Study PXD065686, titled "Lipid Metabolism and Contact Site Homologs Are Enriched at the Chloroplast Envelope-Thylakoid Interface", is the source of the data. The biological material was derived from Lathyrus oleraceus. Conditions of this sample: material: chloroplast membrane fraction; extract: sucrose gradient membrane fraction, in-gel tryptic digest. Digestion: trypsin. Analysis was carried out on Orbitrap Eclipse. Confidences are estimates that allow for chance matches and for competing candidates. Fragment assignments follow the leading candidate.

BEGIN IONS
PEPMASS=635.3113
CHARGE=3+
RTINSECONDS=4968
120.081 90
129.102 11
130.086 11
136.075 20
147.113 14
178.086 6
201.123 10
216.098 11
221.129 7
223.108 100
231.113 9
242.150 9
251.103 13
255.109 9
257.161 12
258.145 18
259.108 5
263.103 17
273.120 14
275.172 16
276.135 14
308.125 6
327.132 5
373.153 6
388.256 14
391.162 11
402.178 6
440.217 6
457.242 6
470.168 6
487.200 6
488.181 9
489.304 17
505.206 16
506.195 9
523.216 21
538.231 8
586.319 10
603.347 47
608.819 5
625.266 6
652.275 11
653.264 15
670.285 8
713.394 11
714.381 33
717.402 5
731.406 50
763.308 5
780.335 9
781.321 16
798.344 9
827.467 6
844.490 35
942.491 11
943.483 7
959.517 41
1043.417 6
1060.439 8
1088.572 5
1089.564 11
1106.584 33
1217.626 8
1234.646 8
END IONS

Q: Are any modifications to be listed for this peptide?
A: No modifications to list.

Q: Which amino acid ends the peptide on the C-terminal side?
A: K, lysine.

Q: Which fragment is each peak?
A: immonium F (120.081), y1-H2O (129.102), y1-NH3 (130.086), immonium Y (136.075), y1 (147.113), int NT (216.098), a2 (223.108), int LQ (242.150), b2 (251.103), int GNT-H2O (255.109), y2-H2O (257.161), y2-NH3 (258.145), int FD (263.103), int GNT (273.120), y2 (275.172), int FQ (276.135), b3 (308.125), y3 (388.256), int QFD (391.162), int LQNT (457.242), y4 (489.304), b5-H2O (505.206), b5 (523.216), int FQFD (538.231), y5-NH3 (586.319), y5 (603.347), y10-H2O 2+ (608.819), b6-H2O (652.275), b6-NH3 (653.264), b6 (670.285), y6-H2O (713.394), y6-NH3 (714.381), y6 (731.406), b7-H2O (780.335), b7-NH3 (781.321), b7 (798.344), y7-NH3 (827.467), y7 (844.490), y8-NH3 (942.491), y8 (959.517), b9-NH3 (1043.417), b9 (1060.439), y9-H2O (1088.572), y9-NH3 (1089.564), y9 (1106.584), y10-NH3 (1217.626), y10 (1234.646)

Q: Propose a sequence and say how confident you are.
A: SYGNTFQFDLQNTLQK
Probability correct: 0.99

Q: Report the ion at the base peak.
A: The peak at m/z 223.108 is a2: the first 2 residues (SY), charge 1+, minus CO.

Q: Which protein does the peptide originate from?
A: Protein RETICULATA-RELATED 1, chloroplastic (KIW84_056920, A0A9D5ALS9, Pisum sativum), residues 305 to 320.

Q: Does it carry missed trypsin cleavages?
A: Zero.

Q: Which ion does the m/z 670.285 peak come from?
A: At m/z 670.285 the ion is b6, which denotes the first 6 residues (SYGNTF), charge 1+.